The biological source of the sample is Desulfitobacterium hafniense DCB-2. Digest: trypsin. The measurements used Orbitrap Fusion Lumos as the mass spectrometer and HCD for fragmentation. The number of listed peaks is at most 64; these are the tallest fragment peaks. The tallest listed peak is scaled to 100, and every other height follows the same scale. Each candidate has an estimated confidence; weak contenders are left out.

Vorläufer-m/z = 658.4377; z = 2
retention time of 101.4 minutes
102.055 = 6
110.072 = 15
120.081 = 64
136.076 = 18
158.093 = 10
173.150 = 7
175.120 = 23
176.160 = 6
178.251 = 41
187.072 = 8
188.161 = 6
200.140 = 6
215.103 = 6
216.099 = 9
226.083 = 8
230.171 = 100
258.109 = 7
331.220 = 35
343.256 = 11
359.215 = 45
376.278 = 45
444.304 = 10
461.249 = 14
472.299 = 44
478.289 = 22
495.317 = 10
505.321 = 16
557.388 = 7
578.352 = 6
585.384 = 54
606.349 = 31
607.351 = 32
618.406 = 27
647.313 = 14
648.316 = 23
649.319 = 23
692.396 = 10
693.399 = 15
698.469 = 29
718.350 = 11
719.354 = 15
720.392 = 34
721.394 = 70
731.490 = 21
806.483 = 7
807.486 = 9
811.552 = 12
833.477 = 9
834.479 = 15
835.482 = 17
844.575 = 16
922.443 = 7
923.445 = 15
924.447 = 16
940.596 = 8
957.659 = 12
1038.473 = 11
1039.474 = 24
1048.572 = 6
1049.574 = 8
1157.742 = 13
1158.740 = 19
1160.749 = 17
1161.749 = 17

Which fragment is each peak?
376.278 = y1 +K[TMT6plex]; 505.321 = y2 +E; 618.406 = y3 +L; 731.490 = y4 +I; 844.575 = y5 +L; 957.659 = y6 +L; 359.215 = b1 +[TMT6plex]-E; 472.299 = b2 +L; 585.384 = b3 +L; 698.469 = b4 +I; 811.552 = b5 +L; 940.596 = b6 +E; 331.220 = a1; 444.304 = a2; 557.388 = a3; 102.055 = E immonium; 230.171 = whole tag

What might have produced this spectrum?
[TMT6plex]-ELLILEK[TMT6plex] 0.99

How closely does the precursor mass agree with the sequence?
The error is +6.1 ppm, given a calculated m/z of 658.4337.

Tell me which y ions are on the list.
y1, y2, y3, y4, y5 and y6.

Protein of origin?
DUF2812 domain-containing protein (Dhaf_2491, B8FUA5), residues 113 to 119.